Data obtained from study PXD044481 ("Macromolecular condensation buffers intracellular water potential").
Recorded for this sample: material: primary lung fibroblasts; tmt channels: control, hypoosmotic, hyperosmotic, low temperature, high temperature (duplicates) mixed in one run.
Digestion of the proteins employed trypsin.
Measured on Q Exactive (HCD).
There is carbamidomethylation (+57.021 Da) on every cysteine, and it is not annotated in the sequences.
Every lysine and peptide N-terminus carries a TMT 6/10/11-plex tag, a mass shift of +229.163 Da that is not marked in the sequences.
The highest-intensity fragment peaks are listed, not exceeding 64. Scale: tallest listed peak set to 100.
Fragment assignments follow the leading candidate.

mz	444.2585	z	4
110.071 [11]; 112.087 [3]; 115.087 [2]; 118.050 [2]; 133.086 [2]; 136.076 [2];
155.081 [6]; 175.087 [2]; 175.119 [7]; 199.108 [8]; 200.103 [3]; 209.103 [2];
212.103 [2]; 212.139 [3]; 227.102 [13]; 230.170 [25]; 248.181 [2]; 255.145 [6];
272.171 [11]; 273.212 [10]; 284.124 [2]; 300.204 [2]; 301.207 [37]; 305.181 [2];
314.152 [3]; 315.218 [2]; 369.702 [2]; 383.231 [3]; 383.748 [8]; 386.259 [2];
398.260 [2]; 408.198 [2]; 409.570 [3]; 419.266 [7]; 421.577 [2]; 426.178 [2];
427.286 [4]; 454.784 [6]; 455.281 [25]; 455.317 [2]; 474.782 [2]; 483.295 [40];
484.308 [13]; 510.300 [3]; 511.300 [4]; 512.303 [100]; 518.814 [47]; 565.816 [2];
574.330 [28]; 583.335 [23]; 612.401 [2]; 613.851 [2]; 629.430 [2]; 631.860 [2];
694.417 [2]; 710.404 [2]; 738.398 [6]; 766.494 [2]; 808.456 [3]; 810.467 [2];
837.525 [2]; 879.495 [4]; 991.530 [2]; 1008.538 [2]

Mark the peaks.
175.119 = y1 +R, 272.171 = y2 +P, 629.430 = y3 +K, 315.218 = y3(2+), 766.494 = y4 +H, 383.748 = y4(2+), 837.525 = y5 +A, 419.266 = y5(2+), 454.784 = y6(2+) +A, 483.295 = y7(2+) +G, 518.814 = y8(2+) +A, 583.335 = y9(2+) +E, 631.860 = y10(2+) +P, 421.577 = y10(3+), 301.207 = b1 +A, 398.260 = b2 +P, 455.281 = b3 +G, 512.303 = b4 +G, 738.398 = b6 +PE, 1008.538 = b10, 255.145 = y2-NH3, 612.401 = y3-NH3, 474.782 = y7-NH3(2+), 510.300 = y8-NH3(2+), 574.330 = y9-H2O(2+), 273.212 = a1, 427.286 = a3, 484.308 = a4, 710.404 = a6, 155.081 = internal PG, 199.108 = internal PE-CO, 200.103 = internal AGA, 209.103 = internal AH, 212.103 = internal PGG, 227.102 = internal PE, 284.124 = internal GPE, 455.317 = internal KP, 110.071 = Imm-H, 112.087 = Imm-R-NH3, 230.170 = cleaved tag

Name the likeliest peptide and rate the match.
{"APGGPEAGAAHKPR": "99%"}

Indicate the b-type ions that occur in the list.
b1, b2, b3, b4, b6 and b10.

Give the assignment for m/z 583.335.
The peak at m/z 583.335 is assigned to y9(2+), which represents the last 9 residues (EAGAAHKPR), charge 2+.

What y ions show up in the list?
y1, y2, y3, y4, y5, y6, y7, y8, y9 and y10.

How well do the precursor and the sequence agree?
The calculated m/z equals 444.2586; accordingly, the error equals -0.1 ppm.